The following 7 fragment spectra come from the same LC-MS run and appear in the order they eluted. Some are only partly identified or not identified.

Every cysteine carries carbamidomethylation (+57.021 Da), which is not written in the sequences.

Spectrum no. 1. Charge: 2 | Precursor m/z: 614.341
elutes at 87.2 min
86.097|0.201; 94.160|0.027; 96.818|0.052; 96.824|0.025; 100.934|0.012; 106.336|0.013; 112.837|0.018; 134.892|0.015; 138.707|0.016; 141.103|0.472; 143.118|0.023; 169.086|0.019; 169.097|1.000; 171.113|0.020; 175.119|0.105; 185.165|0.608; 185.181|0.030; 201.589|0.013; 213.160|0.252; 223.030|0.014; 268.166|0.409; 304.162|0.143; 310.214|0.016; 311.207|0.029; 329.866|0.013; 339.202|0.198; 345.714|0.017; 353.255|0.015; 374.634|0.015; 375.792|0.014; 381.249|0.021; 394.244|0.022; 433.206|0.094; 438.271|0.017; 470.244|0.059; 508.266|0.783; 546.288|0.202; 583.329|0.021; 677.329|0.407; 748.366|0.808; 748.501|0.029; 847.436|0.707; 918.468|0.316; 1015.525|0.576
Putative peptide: VLPAVAMLEER
Est. probability: 0.99
Lower-ranked matches: none
Modified residues: none; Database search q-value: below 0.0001; Protein match: Phosphoglycerate kinase (pgk, Q8XD03); Observed mass: 1226.667 Da
Peak assignments: 86.10 -> Imm-L/I; 141.10 -> internal PA-CO; 143.12 -> internal AV-CO; 169.10 -> internal PA; 171.11 -> internal AV; 175.12 -> y1; 185.17 -> a2; 213.16 -> b2; 268.17 -> internal PAV; 304.16 -> y2; 310.21 -> b3; 339.20 -> internal PAVA; 353.26 -> a4; 381.25 -> b4; 433.21 -> y3; 470.24 -> internal PAVAM; 508.27 -> y9^2; 546.29 -> y4; 583.33 -> internal PAVAML; 677.33 -> y5; 748.37 -> y6; 847.44 -> y7; 918.47 -> y8; 1015.53 -> y9

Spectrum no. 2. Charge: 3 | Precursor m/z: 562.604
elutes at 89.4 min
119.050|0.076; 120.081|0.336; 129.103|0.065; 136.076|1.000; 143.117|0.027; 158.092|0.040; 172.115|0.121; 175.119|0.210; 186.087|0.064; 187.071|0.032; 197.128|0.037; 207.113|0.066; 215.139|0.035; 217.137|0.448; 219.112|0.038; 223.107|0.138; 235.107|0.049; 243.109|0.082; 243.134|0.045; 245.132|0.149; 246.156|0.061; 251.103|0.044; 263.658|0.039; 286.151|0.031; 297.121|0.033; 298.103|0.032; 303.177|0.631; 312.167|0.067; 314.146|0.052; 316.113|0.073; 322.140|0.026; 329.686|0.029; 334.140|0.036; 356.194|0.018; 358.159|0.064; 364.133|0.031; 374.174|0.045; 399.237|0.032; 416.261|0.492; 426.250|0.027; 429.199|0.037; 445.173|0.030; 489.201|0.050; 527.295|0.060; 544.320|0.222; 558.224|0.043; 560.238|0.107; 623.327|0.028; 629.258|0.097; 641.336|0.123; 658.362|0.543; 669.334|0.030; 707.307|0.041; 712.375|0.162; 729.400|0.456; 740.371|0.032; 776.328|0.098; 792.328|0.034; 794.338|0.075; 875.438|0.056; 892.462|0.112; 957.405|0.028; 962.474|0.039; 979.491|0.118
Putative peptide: MLEDAFSYANQLGAR
Est. probability: 0.99
Lower-ranked matches: none
Modified residues: none; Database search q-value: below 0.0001; Protein match: Ribonucleoside-diphosphate reductase 2 subunit alpha (nrdE, P39452); Observed mass: 1684.790 Da
Peak assignments: 120.08 -> Imm-F; 136.08 -> Imm-Y; 158.09 -> y1-NH3; 175.12 -> y1; 186.09 -> internal AN; 187.07 -> internal DA; 207.11 -> internal FS-CO; 215.14 -> internal LE-CO; 217.14 -> a2; 219.11 -> internal AF; 223.11 -> internal SY-CO; 235.11 -> internal FS; 243.11 -> internal NQ; 243.13 -> internal LE; 245.13 -> b2; 246.16 -> y2; 251.10 -> internal SY; 286.15 -> y3-NH3; 298.10 -> internal EDA-H2O; 303.18 -> y3; 314.15 -> internal ANQ; 316.11 -> internal EDA; 322.14 -> internal SYA; 329.69 -> y6^2; 334.14 -> internal DAF; 356.19 -> internal NQL; 358.16 -> internal LED; 374.17 -> b3; 399.24 -> y4-NH3; 416.26 -> y4; 429.20 -> internal LEDA; 489.20 -> b4; 527.30 -> y5-NH3; 544.32 -> y5; 560.24 -> b5; 641.34 -> y6-NH3; 658.36 -> y6; 707.31 -> b6; 712.38 -> y7-NH3; 729.40 -> y7; 776.33 -> b7-H2O; 794.34 -> b7; 875.44 -> y8-NH3; 892.46 -> y8; 957.41 -> b8; 962.47 -> y9-NH3; 979.49 -> y9

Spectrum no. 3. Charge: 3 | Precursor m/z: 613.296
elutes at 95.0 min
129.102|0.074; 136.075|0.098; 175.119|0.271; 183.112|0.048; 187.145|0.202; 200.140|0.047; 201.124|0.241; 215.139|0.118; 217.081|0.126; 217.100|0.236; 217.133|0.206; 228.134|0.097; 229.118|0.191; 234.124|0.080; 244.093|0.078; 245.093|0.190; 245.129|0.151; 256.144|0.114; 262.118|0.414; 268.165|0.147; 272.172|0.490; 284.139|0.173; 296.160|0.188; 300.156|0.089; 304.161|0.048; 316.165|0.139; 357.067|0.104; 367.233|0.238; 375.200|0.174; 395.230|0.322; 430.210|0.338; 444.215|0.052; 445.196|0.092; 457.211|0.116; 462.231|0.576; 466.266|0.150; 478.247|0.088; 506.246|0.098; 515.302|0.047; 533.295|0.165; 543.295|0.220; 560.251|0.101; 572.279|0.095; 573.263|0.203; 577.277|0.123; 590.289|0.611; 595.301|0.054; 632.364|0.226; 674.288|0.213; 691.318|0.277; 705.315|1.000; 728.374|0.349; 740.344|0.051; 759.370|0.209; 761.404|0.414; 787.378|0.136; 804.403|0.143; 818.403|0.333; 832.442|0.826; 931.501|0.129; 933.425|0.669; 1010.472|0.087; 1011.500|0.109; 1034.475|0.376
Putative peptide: FNPFANITDIDQSAER
Est. probability: 0.99
Lower-ranked matches: none
Modified residues: none; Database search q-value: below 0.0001; Protein match: Protein TraC (traC, P18004); Observed mass: 1836.866 Da
Peak assignments: 175.12 -> y1; 187.15 -> internal IT-CO; 200.14 -> internal NI-CO; 201.12 -> internal DI-CO; 215.14 -> internal IT; 217.08 -> internal TD; 217.13 -> internal PF-CO; 228.13 -> internal NI; 229.12 -> internal DI; 234.12 -> a2; 244.09 -> internal DQ; 245.09 -> b2-NH3; 245.13 -> internal PF; 262.12 -> b2; 304.16 -> y2; 316.17 -> internal PFA; 375.20 -> y3; 430.21 -> internal NPFA; 445.20 -> internal TDID; 462.23 -> y4; 543.30 -> internal PFANI; 560.25 -> b5-NH3; 572.28 -> y5-H2O; 573.26 -> y5-NH3; 577.28 -> b5; 590.29 -> y5; 674.29 -> b6-NH3; 691.32 -> b6; 705.32 -> y6; 787.38 -> b7-NH3; 804.40 -> b7; 818.40 -> y7; 933.43 -> y8; 1034.48 -> y9

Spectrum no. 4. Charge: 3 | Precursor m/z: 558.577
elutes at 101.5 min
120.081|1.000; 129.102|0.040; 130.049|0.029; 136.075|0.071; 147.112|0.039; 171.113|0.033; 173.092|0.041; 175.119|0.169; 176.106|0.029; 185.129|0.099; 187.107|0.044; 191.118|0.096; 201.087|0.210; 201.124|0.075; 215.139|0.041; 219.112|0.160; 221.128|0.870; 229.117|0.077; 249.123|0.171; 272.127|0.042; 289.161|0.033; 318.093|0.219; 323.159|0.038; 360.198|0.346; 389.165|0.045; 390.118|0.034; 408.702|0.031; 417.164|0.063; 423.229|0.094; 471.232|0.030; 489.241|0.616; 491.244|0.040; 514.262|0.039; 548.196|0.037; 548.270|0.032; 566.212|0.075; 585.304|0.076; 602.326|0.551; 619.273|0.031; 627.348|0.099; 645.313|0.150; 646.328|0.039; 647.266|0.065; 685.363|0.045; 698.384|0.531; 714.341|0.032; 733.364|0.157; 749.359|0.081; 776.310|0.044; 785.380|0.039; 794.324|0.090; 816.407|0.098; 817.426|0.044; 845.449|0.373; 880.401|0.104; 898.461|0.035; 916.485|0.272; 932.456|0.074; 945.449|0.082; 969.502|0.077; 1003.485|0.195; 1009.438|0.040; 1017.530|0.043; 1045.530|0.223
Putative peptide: TFSDDVEM(ox)MLEANR
Est. probability: 0.70
Lower-ranked matches: TFSDDVEMM(ox)LEANR (0.25)
Too few site-determining ions to place the modification firmly.
Protein match: Argininosuccinate synthase (argG, Q8X9M0); Observed mass: 1672.709 Da
Peak assignments for the leading candidate: 120.08 -> Imm-F; 173.09 -> internal EA-CO; 175.12 -> y1; 201.09 -> internal EA; 201.12 -> internal VE-CO; 221.13 -> a2; 229.12 -> internal VE; 249.12 -> b2; 289.16 -> y2; 318.09 -> internal SDD; 360.20 -> y3; 417.16 -> internal SDDV; 471.23 -> y4-H2O; 489.24 -> y4; 548.20 -> b5-H2O; 566.21 -> b5; 585.30 -> y5-NH3; 602.33 -> y5; 647.27 -> b6-H2O; 733.36 -> y6; 776.31 -> b7-H2O; 794.32 -> b7; 816.41 -> y7-CH4SO; 880.40 -> y7; 945.45 -> y8-CH4SO; 1009.44 -> y8

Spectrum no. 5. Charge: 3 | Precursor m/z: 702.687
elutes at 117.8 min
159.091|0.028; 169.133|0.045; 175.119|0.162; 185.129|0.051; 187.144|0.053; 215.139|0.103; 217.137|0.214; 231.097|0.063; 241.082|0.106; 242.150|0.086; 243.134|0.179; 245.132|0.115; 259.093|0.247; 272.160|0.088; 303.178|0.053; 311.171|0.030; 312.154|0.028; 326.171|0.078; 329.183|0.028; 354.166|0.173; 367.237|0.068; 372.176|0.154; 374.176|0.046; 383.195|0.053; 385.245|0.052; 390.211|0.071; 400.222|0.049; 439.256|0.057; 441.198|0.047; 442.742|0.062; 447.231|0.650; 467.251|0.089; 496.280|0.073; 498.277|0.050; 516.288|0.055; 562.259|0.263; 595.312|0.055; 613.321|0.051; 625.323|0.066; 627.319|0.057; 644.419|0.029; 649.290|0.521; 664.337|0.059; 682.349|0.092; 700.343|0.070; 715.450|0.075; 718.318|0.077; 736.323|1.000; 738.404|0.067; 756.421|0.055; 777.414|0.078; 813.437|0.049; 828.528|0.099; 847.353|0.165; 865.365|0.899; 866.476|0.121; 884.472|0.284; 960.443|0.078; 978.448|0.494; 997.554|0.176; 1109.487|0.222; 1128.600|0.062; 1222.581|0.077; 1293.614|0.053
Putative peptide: EEILQSLALMLESSDGSQR
Est. probability: 0.99
Lower-ranked matches: none
Modified residues: none; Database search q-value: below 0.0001; Protein match: Nucleoid occlusion factor SlmA (slmA, Q8X580); Observed mass: 2105.039 Da
Peak assignments: 175.12 -> y1; 185.13 -> internal LA; 215.14 -> internal EI-CO; 217.14 -> internal LM-CO; 231.10 -> a2; 241.08 -> b2-H2O; 242.15 -> internal LQ; 243.13 -> internal EI; 245.13 -> internal LM; 259.09 -> b2; 272.16 -> internal SLA; 303.18 -> y2; 311.17 -> internal LQS-H2O; 329.18 -> internal LQS; 354.17 -> b3-H2O; 372.18 -> b3; 374.18 -> internal MLE; 385.25 -> internal SLAL; 390.21 -> y3; 400.22 -> internal QSLA; 447.23 -> y4; 467.25 -> b4-H2O; 562.26 -> y5; 595.31 -> b5-H2O; 613.32 -> b5; 649.29 -> y6; 682.35 -> b6-H2O; 700.34 -> b6; 718.32 -> y7-H2O; 736.32 -> y7; 813.44 -> b7; 847.35 -> y8-H2O; 865.37 -> y8; 884.47 -> b8; 960.44 -> y9-H2O; 978.45 -> y9; 997.55 -> b9; 1109.49 -> y10; 1128.60 -> b10; 1222.58 -> y11; 1293.61 -> y12

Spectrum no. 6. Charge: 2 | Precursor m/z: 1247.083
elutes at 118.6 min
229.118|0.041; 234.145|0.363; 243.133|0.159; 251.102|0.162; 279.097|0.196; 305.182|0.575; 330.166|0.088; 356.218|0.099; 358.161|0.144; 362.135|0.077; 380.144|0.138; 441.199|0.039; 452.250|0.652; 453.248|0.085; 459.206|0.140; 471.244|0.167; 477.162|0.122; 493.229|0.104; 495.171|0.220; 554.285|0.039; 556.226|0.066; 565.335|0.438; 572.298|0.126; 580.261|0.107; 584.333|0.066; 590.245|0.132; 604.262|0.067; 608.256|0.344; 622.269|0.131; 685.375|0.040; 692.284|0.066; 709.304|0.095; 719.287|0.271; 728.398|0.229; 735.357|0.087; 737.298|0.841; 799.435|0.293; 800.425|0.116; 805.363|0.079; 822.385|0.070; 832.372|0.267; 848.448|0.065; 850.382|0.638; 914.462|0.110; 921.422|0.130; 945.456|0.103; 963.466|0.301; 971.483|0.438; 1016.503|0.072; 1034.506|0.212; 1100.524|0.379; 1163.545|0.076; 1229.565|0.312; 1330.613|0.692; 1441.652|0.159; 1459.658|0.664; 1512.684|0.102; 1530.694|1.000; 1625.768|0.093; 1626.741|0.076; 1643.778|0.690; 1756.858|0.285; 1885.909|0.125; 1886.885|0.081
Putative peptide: DYTDLEILAETEEGDAYLFASK
Est. probability: 0.99
Lower-ranked matches: none
Modified residues: none; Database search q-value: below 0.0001; Protein match: Homoserine O-succinyltransferase (metAS, Q8X610); Observed mass: 2492.151 Da
Peak assignments: 229.12 -> internal DL; 234.15 -> y2; 243.13 -> internal LE; 251.10 -> a2; 279.10 -> b2; 305.18 -> y3; 330.17 -> internal TDL; 356.22 -> internal LEI; 358.16 -> internal DLE; 362.14 -> b3-H2O; 380.14 -> b3; 452.25 -> y4; 459.21 -> internal TDLE; 471.24 -> internal DLEI; 477.16 -> b4-H2O; 493.23 -> internal YTDL; 495.17 -> b4; 565.34 -> y5; 580.26 -> a5; 590.25 -> b5-H2O; 608.26 -> b5; 709.30 -> a6; 719.29 -> b6-H2O; 728.40 -> y6; 737.30 -> b6; 799.44 -> y7; 822.39 -> y15^2; 832.37 -> b7-H2O; 850.38 -> b7; 914.46 -> y8; 945.46 -> b8-H2O; 963.47 -> b8; 971.48 -> y9; 1034.51 -> b9; 1100.52 -> y10; 1163.55 -> b10; 1229.57 -> y11; 1330.61 -> y12; 1441.65 -> y13-H2O; 1459.66 -> y13; 1512.68 -> y14-H2O; 1530.69 -> y14; 1625.77 -> y15-H2O; 1626.74 -> y15-NH3; 1643.78 -> y15; 1756.86 -> y16; 1885.91 -> y17

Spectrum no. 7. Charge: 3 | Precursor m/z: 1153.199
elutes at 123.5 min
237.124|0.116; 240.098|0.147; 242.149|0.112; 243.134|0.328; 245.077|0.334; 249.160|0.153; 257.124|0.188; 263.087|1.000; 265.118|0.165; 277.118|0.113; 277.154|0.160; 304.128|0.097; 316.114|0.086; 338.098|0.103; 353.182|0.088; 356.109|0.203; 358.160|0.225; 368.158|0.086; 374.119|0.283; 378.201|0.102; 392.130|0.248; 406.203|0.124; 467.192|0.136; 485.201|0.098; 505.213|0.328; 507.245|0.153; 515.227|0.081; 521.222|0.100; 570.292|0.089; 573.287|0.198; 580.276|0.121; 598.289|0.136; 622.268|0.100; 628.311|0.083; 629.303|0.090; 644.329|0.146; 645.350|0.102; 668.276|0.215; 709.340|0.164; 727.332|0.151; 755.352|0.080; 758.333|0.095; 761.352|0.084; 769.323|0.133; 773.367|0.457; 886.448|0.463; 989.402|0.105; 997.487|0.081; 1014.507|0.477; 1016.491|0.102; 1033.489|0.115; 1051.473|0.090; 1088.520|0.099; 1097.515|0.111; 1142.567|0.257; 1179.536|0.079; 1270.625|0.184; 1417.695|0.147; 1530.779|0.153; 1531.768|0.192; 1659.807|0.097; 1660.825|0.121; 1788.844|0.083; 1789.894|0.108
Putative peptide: KTDLDAELQQQFLEEFEAGLYGYTYLEDE
Est. probability: 0.99
Lower-ranked matches: none
Modified residues: none; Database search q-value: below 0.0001; Protein match: Biosynthetic arginine decarboxylase (speA, Q8XCX9); Observed mass: 3456.575 Da
Peak assignments: 237.12 -> internal YT-CO; 242.15 -> internal LQ; 243.13 -> internal EL; 245.08 -> y2-H2O; 249.16 -> internal LY-CO; 257.12 -> internal QQ; 263.09 -> y2; 265.12 -> internal YT; 277.12 -> internal EF; 277.15 -> internal LY; 316.11 -> internal DAE; 358.16 -> internal LED; 374.12 -> y3-H2O; 378.20 -> internal TYL; 392.13 -> y3; 485.20 -> internal YGYT; 505.21 -> y4; 507.25 -> internal TYLE; 521.22 -> internal YLED; 573.29 -> b5; 644.33 -> b6; 668.28 -> y5; 755.35 -> b7-H2O; 769.32 -> y6; 773.37 -> b7; 886.45 -> b8; 989.40 -> y8; 997.49 -> b9-NH3; 1014.51 -> b9; 1142.57 -> b10; 1270.63 -> b11; 1417.70 -> b12; 1530.78 -> b13; 1659.81 -> b14; 1660.83 -> b14 M+1

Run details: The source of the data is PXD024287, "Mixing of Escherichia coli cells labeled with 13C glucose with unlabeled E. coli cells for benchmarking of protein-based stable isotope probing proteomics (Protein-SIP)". Organism of origin: Escherichia coli. Conditions of this sample: strain: K-12; material: cell pellet; medium: M9 minimal medium with glucose. The proteins had been digested by trypsin. Data were collected with HCD fragmentation on Q Exactive Plus.